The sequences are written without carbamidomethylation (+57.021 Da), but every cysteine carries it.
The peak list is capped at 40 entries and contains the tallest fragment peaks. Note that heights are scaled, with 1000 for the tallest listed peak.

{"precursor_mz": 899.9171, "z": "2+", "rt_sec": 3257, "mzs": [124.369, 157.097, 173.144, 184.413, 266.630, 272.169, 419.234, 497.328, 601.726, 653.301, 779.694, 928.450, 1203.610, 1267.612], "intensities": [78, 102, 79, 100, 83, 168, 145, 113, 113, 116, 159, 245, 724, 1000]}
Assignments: y(2) +PR = 272.169, y(3) +F = 419.234, y(8) = 928.450, y(11) +PIE = 1267.612, b(2) +GV = 157.097, y(11)-64 = 1203.610
Call: GVSCQPIEGAM[Oxidation]YAFPR
Certainty: high, 90%
Modifications: oxidation on M11 | Chemical formula: C78H119N21O24S2 | Matched intensity: 74% | Backbone bonds with an ion: 5 of 15

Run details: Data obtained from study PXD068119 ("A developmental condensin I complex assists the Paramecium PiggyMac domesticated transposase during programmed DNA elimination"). The sample under study is from Paramecium tetraurelia. The digesting enzyme was trypsin. Which instrument? timsTOF Pro 2.